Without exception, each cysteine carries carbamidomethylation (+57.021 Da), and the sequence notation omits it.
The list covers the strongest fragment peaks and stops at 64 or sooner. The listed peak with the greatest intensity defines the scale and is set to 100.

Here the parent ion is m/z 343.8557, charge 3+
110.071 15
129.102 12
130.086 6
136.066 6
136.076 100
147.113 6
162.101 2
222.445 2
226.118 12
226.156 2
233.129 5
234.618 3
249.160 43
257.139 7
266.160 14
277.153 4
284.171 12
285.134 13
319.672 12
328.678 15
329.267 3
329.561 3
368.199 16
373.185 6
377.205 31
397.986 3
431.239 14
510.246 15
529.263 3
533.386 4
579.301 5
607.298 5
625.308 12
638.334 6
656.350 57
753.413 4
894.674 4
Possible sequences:
* IYPPQFHK	0.99
Chemical formula: C51H72N12O11; Share of listed intensity explained: 80%; Cleavages seen: 5 of 7; Protein match: Ankyrin repeat and SOCS box protein 4 (ASB4, Q9Y574); Residues: 319-326; Protein's organism: Homo sapiens; Measured neutral mass: 1028.545 Da; Residues whose order the peaks leave open: I1-Y2, P4-Q5
Ions assigned:
- immonium H, 110.071
- y1-H2O, 129.102
- y1-NH3, 130.086
- immonium Y, 136.076
- y1, 147.113
- internal PQ, 226.118
- a2, 249.160
- internal FH-CO, 257.139
- y2-H2O, 266.160
- b2, 277.153
- y2, 284.171
- internal FH, 285.134
- y5++, 328.678
- internal PQF, 373.185
- y6++, 377.205
- y3, 431.239
- internal PQFH, 510.246
- internal PPQFH, 607.298
- y5, 656.350

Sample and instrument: Organism(s): Homo sapiens. The protein sample was treated with trypsin for digestion. The technique used to fragment the peptides was HCD.